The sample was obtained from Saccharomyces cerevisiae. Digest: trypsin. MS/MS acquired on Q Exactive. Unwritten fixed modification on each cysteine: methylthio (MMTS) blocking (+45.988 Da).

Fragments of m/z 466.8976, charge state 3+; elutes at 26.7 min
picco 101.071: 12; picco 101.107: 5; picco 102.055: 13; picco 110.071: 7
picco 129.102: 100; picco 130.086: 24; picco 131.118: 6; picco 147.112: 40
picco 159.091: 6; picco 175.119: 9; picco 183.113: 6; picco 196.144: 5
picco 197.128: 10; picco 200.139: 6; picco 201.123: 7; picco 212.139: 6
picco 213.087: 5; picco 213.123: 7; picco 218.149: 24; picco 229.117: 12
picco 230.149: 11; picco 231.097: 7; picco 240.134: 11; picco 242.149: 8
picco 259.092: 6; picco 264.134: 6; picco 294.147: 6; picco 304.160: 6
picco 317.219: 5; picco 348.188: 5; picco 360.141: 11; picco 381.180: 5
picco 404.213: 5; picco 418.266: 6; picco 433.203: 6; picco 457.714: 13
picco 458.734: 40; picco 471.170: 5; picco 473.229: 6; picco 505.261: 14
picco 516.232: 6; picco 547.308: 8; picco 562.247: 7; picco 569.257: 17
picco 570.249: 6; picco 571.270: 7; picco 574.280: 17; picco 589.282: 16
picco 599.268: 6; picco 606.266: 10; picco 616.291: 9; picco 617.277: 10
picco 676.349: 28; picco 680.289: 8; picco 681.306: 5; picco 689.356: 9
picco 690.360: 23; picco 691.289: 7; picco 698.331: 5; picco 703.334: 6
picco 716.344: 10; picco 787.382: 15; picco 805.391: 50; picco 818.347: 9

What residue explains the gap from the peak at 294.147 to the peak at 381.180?
The difference is 87.033, which corresponds to serine (S), residue mass 87.032.

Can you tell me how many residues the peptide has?
Residue count: 12.

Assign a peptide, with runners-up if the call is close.
1) TKTEELQTSSM[Oxidation]K (confidence 99%)

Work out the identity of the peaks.
y1-H2O at 129.102, y1 at 147.112, y1-NH3 at 130.086, y5 at 569.257, b5 at 589.282, y5-CH4SO at 505.261, immonium E at 102.055, immonium Q at 101.071, b2 at 230.149, y6-NH3 at 680.289, b5-H2O at 571.270, b2-NH3 at 213.123, b2-H2O at 212.139, y2 at 294.147, y3 at 381.180, immonium K at 101.107, y4-CH4SO at 404.213